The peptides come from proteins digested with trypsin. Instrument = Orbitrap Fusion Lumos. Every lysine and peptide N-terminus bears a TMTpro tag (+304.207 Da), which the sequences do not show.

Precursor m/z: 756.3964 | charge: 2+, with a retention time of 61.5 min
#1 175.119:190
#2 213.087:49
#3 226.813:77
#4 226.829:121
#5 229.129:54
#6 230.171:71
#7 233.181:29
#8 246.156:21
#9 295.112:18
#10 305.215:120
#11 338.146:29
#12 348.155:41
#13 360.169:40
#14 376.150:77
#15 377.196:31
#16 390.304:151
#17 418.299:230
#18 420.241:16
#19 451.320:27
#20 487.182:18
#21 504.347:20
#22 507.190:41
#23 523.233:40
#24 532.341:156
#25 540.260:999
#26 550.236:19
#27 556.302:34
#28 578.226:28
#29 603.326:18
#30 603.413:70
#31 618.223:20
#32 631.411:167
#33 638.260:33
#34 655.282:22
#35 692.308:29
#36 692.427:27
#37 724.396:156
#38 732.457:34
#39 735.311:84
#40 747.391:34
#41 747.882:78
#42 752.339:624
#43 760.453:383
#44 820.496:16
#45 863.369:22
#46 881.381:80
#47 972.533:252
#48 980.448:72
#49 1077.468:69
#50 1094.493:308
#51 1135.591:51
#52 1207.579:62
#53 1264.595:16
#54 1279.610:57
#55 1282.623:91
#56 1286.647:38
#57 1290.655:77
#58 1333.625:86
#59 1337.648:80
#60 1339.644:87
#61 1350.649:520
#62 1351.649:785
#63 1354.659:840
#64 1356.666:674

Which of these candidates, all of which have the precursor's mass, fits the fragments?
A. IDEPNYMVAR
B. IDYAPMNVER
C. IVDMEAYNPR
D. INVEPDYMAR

INVEPDYMAR, labeled D. Matches among the b and y ions: 6 for A, 4 for B, 4 for C and 15 for D.

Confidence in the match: 99%
Annotation: 175.119 y1 | 213.087 int PD | 229.129 y2-NH3 | 246.156 y2 | 295.112 int YM | 305.215 cleaved tag | 360.169 y3-NH3 | 376.150 int PDY | 377.196 y3 | 390.304 a1 | 418.299 b1 | 504.347 a2 | 507.190 int PDYM | 523.233 y4-NH3 | 532.341 b2 | 540.260 y4 | 578.226 int PDYMA | 603.413 a3 | 631.411 b3 | 638.260 y5-NH3 | 655.282 y5 | 732.457 a4 | 735.311 y6-NH3 | 747.391 precursor-H2O++ | 747.882 precursor-NH3++ | 752.339 y6 | 760.453 b4 | 863.369 y7-H2O | 881.381 y7 | 972.533 b6 | 980.448 y8 | 1077.468 y9-NH3 | 1094.493 y9 | 1135.591 b7